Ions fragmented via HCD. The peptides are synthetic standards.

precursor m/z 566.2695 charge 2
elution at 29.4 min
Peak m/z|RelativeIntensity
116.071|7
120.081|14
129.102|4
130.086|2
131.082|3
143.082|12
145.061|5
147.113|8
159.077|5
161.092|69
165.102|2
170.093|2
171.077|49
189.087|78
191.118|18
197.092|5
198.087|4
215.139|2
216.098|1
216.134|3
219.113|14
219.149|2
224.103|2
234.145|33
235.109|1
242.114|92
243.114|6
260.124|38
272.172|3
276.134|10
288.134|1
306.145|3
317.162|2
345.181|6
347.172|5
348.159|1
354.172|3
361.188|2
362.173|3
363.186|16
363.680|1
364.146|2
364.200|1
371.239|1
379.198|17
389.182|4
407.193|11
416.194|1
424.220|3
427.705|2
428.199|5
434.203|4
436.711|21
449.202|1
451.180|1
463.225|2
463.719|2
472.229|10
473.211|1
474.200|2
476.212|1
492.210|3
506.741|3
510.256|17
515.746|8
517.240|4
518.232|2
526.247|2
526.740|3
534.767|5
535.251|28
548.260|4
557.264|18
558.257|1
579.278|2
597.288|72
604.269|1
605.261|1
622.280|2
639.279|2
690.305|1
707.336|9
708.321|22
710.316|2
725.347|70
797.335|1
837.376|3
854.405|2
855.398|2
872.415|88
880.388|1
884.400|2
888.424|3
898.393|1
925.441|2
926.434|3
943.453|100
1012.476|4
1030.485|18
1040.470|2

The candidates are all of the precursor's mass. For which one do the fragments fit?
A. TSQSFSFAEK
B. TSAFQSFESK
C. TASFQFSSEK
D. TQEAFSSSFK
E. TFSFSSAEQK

(B)
Match counts for b and y ions: 6 for A, 18 for B, 11 for C, 3 for D and 3 for E.

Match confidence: 99%
Explained peaks: 120.08 -> imm. F; 129.10 -> y1-H2O+; 130.09 -> y1-NH3+; 131.08 -> int(SA-CO); 147.11 -> y1+; 159.08 -> int(SA); 161.09 -> a2+; 171.08 -> b2-H2O+; 189.09 -> b2+; 191.12 -> int(AF-CO); 198.09 -> int(QS-H2O); 216.10 -> int(QS); 216.13 -> y2-H2O+; 219.11 -> int(AF); 234.15 -> y2+; 235.11 -> int(SF); 242.11 -> b3-H2O+; 260.12 -> b3+; 276.13 -> int(FQ); 288.13 -> int(SAF-H2O); 306.15 -> int(SAF); 345.18 -> y3-H2O+; 347.17 -> int(AFQ); 354.17 -> y6-H2O++; 363.19 -> y3+; 379.20 -> a4+; 389.18 -> b4-H2O+; 407.19 -> b4+; 427.71 -> y7-H2O++; 428.20 -> y7-NH3++; 434.20 -> int(SAFQ); 436.71 -> y7++; 451.18 -> int(SFES); 463.23 -> y8-H2O++; 463.72 -> y8-NH3++; 472.23 -> y8++; 492.21 -> int(QSFE); 506.74 -> y9-H2O++; 510.26 -> y4+; 515.75 -> y9++; 517.24 -> b5-H2O+; 535.25 -> b5+; 557.26 -> prec-H2O++; 579.28 -> y5-H2O+; 597.29 -> y5+; 604.27 -> b6-H2O+; 605.26 -> b6-NH3+; 622.28 -> b6+; 707.34 -> y6-H2O+; 708.32 -> y6-NH3+; 725.35 -> y6+; 854.41 -> y7-H2O+; 872.42 -> y7+; 880.39 -> b8-H2O+; 898.39 -> b8+; 925.44 -> y8-H2O+; 926.43 -> y8-NH3+; 943.45 -> y8+; 1012.48 -> y9-H2O+; 1030.49 -> y9+